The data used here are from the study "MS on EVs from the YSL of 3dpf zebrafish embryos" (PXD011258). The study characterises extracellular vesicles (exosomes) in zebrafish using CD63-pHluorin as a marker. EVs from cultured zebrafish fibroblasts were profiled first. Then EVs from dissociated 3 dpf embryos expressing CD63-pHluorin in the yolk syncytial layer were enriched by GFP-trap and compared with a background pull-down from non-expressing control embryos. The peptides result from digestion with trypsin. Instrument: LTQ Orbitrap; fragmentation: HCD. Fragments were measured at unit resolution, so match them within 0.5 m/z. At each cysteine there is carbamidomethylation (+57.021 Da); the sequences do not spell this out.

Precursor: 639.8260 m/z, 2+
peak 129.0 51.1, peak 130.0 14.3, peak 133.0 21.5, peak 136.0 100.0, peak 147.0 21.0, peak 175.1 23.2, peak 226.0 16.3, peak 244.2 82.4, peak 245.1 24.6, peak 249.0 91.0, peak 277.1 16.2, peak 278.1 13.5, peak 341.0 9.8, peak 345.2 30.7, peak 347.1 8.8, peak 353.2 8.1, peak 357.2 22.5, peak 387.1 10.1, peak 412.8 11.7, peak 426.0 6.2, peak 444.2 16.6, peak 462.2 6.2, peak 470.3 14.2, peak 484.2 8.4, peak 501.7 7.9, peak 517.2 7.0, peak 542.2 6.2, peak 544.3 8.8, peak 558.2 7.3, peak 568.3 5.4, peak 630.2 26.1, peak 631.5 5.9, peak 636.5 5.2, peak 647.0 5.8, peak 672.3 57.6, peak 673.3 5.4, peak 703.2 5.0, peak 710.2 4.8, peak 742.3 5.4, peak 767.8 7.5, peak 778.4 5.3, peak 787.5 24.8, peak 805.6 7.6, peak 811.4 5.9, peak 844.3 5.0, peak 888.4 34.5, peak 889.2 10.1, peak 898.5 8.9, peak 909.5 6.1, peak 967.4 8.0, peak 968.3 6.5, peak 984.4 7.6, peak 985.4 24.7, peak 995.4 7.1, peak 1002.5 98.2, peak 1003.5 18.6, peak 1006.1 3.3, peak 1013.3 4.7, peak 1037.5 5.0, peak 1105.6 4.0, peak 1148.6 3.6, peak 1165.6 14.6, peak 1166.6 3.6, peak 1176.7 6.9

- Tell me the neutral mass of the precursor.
  Neutral mass: 1277.637 Da; formula: (m/z − 1.00728) × 2.

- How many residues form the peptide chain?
  Peptide length = 11 residues.

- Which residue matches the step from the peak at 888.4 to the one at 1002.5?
  Measured gap 114.1 versus residue mass 114.0: a match to asparagine (N).

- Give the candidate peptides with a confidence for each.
  LYNTDNNVGLR
How sure: secure, 99%
Runners-up: nothing close

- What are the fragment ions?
  175.1 → y1
345.2 → y3
444.2 → y4
558.2 → y5
672.3 → y6
787.5 → y7
888.4 → y8
1002.5 → y9
501.7 → y9++
1165.6 → y10
277.1 → b2
984.4 → y9-H2O
985.4 → y9-NH3
703.2 → b6-H2O
249.0 → a2
136.0 → imm. Y
673.3 → y6 M+1
889.2 → y8 M+1
1003.5 → y9 M+1
1166.6 → y10 M+1

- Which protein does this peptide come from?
  Tetraspanin-9 (tspan9, Q6GMK6), residues 125 to 135; the same sequence is also encoded elsewhere (other genes: 1).

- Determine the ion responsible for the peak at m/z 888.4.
  The signal at m/z 888.4 is annotated y8: the last 8 residues (TDNNVGLR), charge 1+.